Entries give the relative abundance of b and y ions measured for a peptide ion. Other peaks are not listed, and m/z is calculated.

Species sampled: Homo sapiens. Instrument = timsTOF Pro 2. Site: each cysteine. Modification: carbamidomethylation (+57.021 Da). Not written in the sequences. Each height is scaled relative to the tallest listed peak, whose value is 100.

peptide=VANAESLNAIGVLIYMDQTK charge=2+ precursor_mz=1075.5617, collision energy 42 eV
> [285.156, 87] (b3)
> [356.193, 52] (b4)
> [376.219, 53] (y3)
> [485.235, 86] (b5)
> [491.246, 60] (y4)
> [622.286, 58] (y5)
> [685.352, 37] (b7)
> [785.350, 82] (y6)
> [799.394, 88] (b8)
> [870.432, 100] (b9)
> [898.434, 38] (y7)
> [983.516, 51] (b10)
> [1011.518, 52] (y8)
> [1040.537, 23] (b11)
> [1110.586, 30] (y9)
> [1139.605, 34] (b12)
> [1167.608, 92] (y10)
> [1252.690, 35] (b13)
> [1280.692, 59] (y11)
> [1351.729, 46] (y12)
> [1365.774, 21] (b14)
> [1578.856, 30] (y14)

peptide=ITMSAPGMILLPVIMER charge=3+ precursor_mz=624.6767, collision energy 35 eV
> [647.354, 100] (y5)
> [744.407, 67] (y6)
> [789.363, 44] (b8)
> [857.491, 63] (y7)
> [970.575, 26] (y8)
> [1083.659, 46] (y9)

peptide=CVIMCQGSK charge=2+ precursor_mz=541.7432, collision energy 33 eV
> [260.106, 80] (b2)
> [291.166, 85] (y3)
> [419.225, 69] (y4)
> [504.231, 43] (b4)
> [579.255, 75] (y5)
> [710.296, 76] (y6)
> [823.380, 100] (y7)

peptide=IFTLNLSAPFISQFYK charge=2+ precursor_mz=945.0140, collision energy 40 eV
> [261.160, 66] (b2)
> [362.207, 23] (b3)
> [585.303, 32] (y4)
> [589.334, 100] (b5)
> [672.335, 67] (y5)
> [702.419, 95] (b6)
> [785.419, 39] (y6)
> [789.451, 45] (b7)
> [860.488, 48] (b8)
> [932.488, 32] (y7)
> [1029.540, 73] (y8)
> [1100.578, 96] (y9)
> [1104.609, 6] (b10)
> [1187.609, 7] (y10)
> [1300.694, 18] (y11)
> [1304.725, 18] (b12)
> [1414.737, 19] (y12)